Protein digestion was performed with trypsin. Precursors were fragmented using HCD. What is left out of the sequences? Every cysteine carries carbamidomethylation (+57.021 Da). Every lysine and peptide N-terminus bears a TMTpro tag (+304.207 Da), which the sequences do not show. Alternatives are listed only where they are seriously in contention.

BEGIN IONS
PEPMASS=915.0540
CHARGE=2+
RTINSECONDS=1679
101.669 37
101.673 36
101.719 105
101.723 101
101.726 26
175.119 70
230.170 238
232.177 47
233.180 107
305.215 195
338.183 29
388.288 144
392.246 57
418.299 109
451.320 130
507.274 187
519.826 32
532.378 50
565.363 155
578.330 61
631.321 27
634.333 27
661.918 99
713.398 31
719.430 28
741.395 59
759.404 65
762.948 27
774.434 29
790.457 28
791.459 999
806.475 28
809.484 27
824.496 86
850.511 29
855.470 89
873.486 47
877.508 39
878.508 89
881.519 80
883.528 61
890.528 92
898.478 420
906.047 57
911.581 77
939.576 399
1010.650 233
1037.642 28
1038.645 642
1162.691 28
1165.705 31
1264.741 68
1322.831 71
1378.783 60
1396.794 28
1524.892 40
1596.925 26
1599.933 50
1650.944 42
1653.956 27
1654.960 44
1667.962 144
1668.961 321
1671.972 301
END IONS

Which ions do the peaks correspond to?
y1 +K: 451.32
y2 +N: 565.36
y4 +PE: 791.46
y5 +V: 890.53
y6 +K: 1322.83
y6^2: 661.92
y7^2 +D: 719.43
b1 +S: 392.25
b2 +D: 507.27
b3 +K: 939.58
b4 +V: 1038.65
b4^2: 519.83
b6 +PE: 1264.74
b7 +N: 1378.78
y4-NH3: 774.43
a3: 911.58
a4: 1010.65
parent-H2O^2: 906.05
internal KV: 532.38
whole tag: 305.22

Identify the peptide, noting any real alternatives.
SDKVPENK - 0.99

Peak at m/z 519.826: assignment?
m/z: 519.826 | Ion: b4^2 | Description: the first 4 residues (SDKV), charge 2+